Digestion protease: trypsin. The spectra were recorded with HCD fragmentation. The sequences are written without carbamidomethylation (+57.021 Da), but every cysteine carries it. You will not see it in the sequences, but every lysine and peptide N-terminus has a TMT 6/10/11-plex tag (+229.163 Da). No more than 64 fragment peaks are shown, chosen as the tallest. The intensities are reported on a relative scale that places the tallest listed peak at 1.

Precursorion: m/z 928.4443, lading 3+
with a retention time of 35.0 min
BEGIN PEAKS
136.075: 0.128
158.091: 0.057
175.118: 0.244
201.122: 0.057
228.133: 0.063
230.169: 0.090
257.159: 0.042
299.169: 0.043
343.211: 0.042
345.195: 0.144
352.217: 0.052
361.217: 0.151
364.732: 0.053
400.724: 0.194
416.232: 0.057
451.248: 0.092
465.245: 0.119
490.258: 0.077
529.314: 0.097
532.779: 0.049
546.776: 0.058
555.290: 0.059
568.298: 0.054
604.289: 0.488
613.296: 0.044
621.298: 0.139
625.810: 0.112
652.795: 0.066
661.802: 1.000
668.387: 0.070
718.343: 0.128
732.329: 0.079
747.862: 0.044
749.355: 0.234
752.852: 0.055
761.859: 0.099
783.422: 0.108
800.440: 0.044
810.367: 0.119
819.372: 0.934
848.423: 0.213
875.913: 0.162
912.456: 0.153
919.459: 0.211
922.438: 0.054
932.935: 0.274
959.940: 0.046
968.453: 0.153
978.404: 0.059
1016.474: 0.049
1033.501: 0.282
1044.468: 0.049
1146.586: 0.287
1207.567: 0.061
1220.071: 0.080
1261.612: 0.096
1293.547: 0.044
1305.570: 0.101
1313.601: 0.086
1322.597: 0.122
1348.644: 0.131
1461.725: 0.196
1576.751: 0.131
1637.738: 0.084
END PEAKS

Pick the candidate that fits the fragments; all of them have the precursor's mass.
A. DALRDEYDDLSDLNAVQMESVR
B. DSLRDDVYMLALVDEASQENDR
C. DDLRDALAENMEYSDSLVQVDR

A: DALRDEYDDLSDLNAVQMESVR. b and y ions matched in the spectrum: 33 for A, 4 for B and 3 for C.

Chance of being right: 0.99
Interpreted peaks: 136.075 (Imm-Y), 158.091 (y1-17), 175.118 (y1), 201.122 (internal LS), 228.133 (internal LN), 230.169 (tag ion), 257.159 (y2-17), 299.169 (internal LNA), 343.211 (b4^2), 345.195 (b1), 361.217 (y3), 400.724 (b5^2), 416.232 (b2), 465.245 (b6^2), 490.258 (y4), 529.314 (b3), 546.776 (b7^2), 604.289 (b8^2), 621.298 (y5), 652.795 (b9-18^2), 661.802 (b9^2), 668.387 (b4-17), 718.343 (b10^2), 732.329 (y6-17), 749.355 (y6), 752.852 (b11-18^2), 761.859 (b11^2), 783.422 (b5-17), 800.440 (b5), 810.367 (b12-18^2), 819.372 (b12^2), 848.423 (y7), 875.913 (b13^2), 912.456 (b6-17), 919.459 (y8), 922.438 (precursor-18^3), 932.935 (b14^2), 959.940 (b15-17^2), 968.453 (b15^2), 1016.474 (y9-17), 1033.501 (y9), 1146.586 (y10), 1207.567 (b8), 1220.071 (y21^2), 1261.612 (y11), 1305.570 (b9-17), 1322.597 (b9), 1348.644 (y12), 1461.725 (y13), 1576.751 (y14), 1637.738 (b12)